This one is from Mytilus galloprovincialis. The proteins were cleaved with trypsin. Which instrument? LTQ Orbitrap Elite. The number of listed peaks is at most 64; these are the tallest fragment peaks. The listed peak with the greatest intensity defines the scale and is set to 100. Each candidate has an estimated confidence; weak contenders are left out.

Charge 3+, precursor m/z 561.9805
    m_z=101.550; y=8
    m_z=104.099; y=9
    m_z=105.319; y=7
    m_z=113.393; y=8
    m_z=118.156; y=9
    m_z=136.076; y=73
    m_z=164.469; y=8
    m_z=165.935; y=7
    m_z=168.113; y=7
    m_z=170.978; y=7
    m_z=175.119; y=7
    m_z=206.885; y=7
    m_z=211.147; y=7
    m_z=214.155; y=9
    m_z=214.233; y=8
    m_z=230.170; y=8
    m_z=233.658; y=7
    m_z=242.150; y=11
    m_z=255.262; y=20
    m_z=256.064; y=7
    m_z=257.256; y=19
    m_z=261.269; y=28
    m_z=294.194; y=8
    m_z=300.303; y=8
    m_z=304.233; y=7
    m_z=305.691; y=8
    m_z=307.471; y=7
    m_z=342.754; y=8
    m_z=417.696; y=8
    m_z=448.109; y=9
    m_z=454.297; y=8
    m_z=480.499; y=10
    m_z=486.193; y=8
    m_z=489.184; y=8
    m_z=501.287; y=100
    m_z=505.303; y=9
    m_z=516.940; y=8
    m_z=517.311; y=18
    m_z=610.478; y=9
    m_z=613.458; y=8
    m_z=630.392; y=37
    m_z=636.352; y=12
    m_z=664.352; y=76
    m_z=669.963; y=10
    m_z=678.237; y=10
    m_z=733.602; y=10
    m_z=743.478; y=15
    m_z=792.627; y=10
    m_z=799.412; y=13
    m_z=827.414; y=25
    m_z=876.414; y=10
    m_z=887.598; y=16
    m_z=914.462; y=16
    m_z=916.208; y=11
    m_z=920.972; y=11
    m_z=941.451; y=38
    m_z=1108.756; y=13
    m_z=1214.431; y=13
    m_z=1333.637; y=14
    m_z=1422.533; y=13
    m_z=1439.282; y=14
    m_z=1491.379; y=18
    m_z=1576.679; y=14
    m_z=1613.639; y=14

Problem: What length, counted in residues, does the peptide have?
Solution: 12 residues long.

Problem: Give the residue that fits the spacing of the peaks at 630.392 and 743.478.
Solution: Subtraction gives 113.086, which matches the residue mass of leucine or isoleucine (L/I) (113.084).

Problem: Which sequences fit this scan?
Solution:
1. [TMT6plex]-GVDYYNILQLTR [99%]

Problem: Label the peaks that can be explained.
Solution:
b3 501.287
b4 664.352
imm Y 136.076
b6 941.451
y5 630.392
b5 827.414
y4 517.311
y6 743.478
a4 636.352
LQ internal 242.150
LQ-CO internal 214.155
cleaved tag 230.170
y1 175.119

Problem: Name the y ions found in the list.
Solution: y1, y4, y5 and y6.